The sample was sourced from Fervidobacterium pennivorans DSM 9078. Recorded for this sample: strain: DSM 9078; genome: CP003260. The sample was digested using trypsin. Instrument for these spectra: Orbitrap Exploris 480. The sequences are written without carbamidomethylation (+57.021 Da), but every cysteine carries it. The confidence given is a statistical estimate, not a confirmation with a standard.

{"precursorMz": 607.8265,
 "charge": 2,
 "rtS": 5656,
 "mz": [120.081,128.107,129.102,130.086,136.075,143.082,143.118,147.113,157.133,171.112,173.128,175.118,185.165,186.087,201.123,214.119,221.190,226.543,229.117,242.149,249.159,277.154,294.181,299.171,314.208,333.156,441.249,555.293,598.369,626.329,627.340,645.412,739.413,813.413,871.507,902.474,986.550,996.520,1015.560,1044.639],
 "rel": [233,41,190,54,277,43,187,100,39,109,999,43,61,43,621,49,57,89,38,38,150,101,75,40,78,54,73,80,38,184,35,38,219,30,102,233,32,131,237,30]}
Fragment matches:
- y1 +R, 175.118
- y5, 645.412
- y7 +PE, 871.507
- y8 +D, 986.550
- b2 +DL, 229.117
- a2, 201.123
Peptide: DLDPEMLILR (confidence 0.90)
Molecular formula: C53H91N13O17S; Share of listed intensity explained: 17%; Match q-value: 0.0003; Protein: Uncharacterized protein (Ferpe_0003, H9U9H3); Residues: 228-237; Species: Fervidobacterium pennivorans; Observed mass: 1213.638 Da
Likely also present: TVLYIANFFK, charge 2, m/z 608.34; its peaks: y1 147.113, y2 294.181, b3 314.208, y3 441.249, y4 555.293, y5 626.329, y6 739.413, y7 902.474, y8 1015.560